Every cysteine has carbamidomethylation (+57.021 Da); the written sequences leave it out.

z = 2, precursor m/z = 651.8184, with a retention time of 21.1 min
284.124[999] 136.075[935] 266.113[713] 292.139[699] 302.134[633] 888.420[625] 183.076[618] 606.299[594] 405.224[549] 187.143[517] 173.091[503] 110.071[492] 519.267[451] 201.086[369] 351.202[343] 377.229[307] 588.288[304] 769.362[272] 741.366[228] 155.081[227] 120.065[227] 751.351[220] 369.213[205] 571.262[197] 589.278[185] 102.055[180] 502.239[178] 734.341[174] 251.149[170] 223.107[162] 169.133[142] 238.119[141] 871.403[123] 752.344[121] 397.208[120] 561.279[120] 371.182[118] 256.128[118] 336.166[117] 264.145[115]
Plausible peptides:
  EATIPGHLNSYT, 0.80
  another sequence or form, 0.20
Fragment annotation: 120.065: y1, 734.341: y6, 888.420: y8, 201.086: b2, 302.134: b3, 183.076: b2-H2O, 284.124: b3-H2O, 397.208: b4-H2O, 502.239: b10-NH3 2+, 102.055: a1, 173.091: a2, 155.081: int(PG), 251.149: int(HL), 292.139: int(PGH), 369.213: int(TIPG), 405.224: int(IPGH), 519.267: int(PGHLN), 606.299: int(PGHLNS), 110.071: H immonium, 136.075: Y immonium

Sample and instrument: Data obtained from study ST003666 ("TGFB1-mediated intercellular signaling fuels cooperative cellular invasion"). The sample was prepared from Homo sapiens. Experimental condition: material: conditioned medium; strain: leader subpopulation. Proteins were proteolysed with trypsin. The fragmentation method was HCD, and the measurements were made on Thermo Orbitrap Fusion Lumos Tribrid.